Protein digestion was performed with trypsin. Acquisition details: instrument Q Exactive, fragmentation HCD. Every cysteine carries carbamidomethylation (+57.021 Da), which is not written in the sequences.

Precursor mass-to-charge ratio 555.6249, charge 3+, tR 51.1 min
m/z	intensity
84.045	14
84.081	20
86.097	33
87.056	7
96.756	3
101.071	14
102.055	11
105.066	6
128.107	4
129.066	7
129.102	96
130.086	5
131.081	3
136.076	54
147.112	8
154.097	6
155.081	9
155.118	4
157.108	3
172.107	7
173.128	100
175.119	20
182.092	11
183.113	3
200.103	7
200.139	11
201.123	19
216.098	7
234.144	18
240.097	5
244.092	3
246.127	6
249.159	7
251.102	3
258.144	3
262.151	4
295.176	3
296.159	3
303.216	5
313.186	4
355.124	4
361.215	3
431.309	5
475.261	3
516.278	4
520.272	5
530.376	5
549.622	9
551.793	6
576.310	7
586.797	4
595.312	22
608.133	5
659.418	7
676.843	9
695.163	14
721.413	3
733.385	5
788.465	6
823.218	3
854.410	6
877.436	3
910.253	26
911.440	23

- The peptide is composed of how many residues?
  14 amino acid residues.

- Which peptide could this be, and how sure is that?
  {"QALYSANEEEVKKR": "firm"}

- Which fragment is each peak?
  84.045 immonium E-H2O; 84.081 immonium K-NH3; 86.097 immonium L/I; 87.056 immonium N; 101.071 a1; 102.055 immonium E; 136.076 immonium Y; 157.108 y1-H2O; 172.107 a2; 175.119 y1; 182.092 b2-H2O; 200.103 b2; 295.176 b3-H2O; 296.159 b3-NH3; 303.216 y2; 313.186 b3; 431.309 y3; 516.278 y8(2+); 530.376 y4; 549.622 p-H2O(3+); 551.793 y9(2+); 586.797 y10-NH3(2+); 595.312 y10(2+); 659.418 y5; 676.843 y11(2+); 733.385 y12(2+); 788.465 y6